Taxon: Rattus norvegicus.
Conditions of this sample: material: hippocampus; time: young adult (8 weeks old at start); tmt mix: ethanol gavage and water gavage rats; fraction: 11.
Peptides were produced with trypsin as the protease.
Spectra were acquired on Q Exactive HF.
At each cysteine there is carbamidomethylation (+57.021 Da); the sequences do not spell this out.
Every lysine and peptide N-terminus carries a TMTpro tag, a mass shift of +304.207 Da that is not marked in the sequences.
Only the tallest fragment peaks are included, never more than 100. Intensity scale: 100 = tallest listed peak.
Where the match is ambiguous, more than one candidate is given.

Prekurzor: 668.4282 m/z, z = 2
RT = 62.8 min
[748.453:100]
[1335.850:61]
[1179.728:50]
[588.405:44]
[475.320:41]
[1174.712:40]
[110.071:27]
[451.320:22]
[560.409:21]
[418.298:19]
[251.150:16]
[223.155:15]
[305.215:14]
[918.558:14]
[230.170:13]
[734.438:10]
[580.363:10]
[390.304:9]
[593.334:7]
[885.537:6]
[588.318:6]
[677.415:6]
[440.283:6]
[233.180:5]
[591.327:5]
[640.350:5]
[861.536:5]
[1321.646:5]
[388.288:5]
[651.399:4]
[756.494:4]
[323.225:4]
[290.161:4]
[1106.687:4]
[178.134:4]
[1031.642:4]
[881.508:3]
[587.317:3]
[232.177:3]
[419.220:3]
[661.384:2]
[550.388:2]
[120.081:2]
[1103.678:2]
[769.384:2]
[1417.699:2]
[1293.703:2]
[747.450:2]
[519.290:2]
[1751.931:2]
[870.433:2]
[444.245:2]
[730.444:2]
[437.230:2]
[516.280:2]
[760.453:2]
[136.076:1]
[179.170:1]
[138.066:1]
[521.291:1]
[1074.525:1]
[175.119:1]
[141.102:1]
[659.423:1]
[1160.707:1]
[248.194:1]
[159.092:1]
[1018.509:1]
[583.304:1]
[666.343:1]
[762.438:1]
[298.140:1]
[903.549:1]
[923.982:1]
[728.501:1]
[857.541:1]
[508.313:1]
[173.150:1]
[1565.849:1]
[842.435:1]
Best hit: LGIPAEK
P(correct): 99%
Formula: C49[13C]14H108N10[15N]4O16 | Theoretical neutral mass: 1334.8419 Da | Precursor mass error: -0.0 ppm | Explained intensity: 56% | Bond coverage: 6 of 6 | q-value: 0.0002 | Order taken from the database: none
Fragment matches:
m/z 451.320: y_1
m/z 580.363: y_2
m/z 651.399: y_3
m/z 748.453: y_4
m/z 861.536: y_5
m/z 918.558: y_6
m/z 418.298: b_1
m/z 475.320: b_2
m/z 588.405: b_3
m/z 756.494: b_5
m/z 885.537: b_6
m/z 730.444: y_4-H2O
m/z 390.304: a_1
m/z 560.409: a_3
m/z 728.501: a_5
m/z 857.541: a_6
m/z 659.423: p-H2O 2+
m/z 1335.850: p
m/z 298.140: int PAE
m/z 305.215: cleaved tag